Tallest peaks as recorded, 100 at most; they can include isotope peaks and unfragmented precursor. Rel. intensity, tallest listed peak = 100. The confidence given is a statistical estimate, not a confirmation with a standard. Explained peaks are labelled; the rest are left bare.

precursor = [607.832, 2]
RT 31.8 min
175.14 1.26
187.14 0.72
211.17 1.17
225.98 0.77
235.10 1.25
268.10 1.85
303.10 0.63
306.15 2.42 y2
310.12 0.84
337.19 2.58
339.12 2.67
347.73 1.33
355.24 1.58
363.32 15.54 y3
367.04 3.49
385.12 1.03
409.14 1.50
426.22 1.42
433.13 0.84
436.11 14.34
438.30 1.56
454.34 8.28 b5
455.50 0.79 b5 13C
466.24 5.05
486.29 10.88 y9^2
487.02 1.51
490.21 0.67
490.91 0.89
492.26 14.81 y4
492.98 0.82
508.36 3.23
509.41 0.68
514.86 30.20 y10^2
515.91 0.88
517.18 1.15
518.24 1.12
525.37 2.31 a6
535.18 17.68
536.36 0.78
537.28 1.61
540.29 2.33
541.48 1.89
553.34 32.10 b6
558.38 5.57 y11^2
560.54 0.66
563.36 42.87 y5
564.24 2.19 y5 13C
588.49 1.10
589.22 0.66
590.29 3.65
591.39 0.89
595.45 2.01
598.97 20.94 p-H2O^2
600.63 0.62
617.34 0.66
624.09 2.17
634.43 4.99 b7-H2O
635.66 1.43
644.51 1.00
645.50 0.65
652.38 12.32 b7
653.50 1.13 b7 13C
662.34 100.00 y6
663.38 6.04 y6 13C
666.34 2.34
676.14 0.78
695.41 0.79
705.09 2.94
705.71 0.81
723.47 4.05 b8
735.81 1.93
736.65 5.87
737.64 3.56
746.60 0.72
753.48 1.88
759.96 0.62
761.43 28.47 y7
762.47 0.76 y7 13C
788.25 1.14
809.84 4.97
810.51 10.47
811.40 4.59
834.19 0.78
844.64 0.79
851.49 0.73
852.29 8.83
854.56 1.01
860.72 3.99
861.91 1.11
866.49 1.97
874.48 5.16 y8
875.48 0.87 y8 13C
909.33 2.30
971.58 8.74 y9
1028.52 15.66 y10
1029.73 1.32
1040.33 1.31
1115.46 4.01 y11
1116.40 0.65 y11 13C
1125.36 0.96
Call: VSGPLVVAEGMR
Confidence: very high, 99%
Chemical formula: C52H91N15O16S | Monoisotopic mass: 1213.6489 Da | Bonds covered: 10 of 11 | Protein match: V-type ATP synthase alpha chain (ntpA, A0A136WD36) | Location: 9-20 | Protein's organism: Anaerotignum neopropionicum | Measured neutral mass: 1213.649 Da

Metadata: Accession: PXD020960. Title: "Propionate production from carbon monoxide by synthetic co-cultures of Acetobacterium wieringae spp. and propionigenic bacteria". Species in the dataset: Acetobacterium wieringae and Anaerotignum neopropionicum DSM 3847. Sample details: strain: Acetobacterium wieringae strain JM + Anaerotignum neopropionicum DSM 3847; material: cell pellet; treatment: carbon monoxide with 20 mM acetate; medium: basal medium with 1 mM formate, 0.1 g/L yeast extract, 20 mM acetate, CO/N2/CO2 (50:30:20) headspace; time: day 15; extract: SDS lysate, in-gel trypsin digest; fraction: gel slice 2. enzyme=trypsin. Instrument and fragmentation method: LTQ Orbitrap, CID. MS2 resolution: low (0.5 m/z tolerance).